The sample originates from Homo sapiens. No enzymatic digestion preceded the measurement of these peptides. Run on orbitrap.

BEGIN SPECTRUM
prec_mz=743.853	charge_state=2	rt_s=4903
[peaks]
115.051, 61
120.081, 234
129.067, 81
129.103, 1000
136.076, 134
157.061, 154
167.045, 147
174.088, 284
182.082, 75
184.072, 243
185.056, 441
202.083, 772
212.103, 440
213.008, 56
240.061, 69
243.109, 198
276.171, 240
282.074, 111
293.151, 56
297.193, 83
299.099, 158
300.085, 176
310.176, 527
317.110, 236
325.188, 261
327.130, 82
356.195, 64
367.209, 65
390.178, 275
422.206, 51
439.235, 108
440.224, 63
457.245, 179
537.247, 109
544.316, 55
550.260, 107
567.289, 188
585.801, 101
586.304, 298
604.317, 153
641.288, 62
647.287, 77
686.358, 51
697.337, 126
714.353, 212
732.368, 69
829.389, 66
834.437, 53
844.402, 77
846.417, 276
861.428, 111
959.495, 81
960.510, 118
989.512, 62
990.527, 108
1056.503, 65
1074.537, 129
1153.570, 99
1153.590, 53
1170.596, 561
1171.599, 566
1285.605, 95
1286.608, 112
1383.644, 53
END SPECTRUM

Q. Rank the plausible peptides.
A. NSDPNINQFFKY
Est. probability: 0.99

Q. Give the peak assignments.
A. F immonium 120.081, Y immonium 136.076, a_2 174.088, y_1 182.082, b_2-18 184.072, b_2-17 185.056, b_2 202.083, internal-PN 212.103, internal-NQ 243.109, internal-FK 276.171, y_2-17 293.151, b_3-18 299.099, b_3-17 300.085, y_2 310.176, b_3 317.110, internal-PNI 325.188, internal-DPN 327.130, internal-INQ 356.195, internal-NQF 390.178, y_3-18 439.235, y_3-17 440.224, y_3 457.245, internal-NQFF 537.247, internal-PNINQ 567.289, y_9^2+ 585.801, y_4-18 586.304, y_4 604.317, b_6 641.288, internal-PNINQF 714.353, y_5 732.368, y_6-17 829.389, y_6 846.417, y_7 959.495, y_8-17 1056.503, y_9-17 1153.570, y_9 1170.596, y_9 13C 1171.599, y_10 1285.605, y_10 13C 1286.608

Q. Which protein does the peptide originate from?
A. NADH-ubiquinone oxidoreductase chain 5 (MT-ND5, P03915), residues 109 to 120.

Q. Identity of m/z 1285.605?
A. mz=1285.605; ion=y_10; description=the last 10 residues (DPNINQFFKY), charge 1+

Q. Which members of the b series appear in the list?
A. b2, b3 and b6.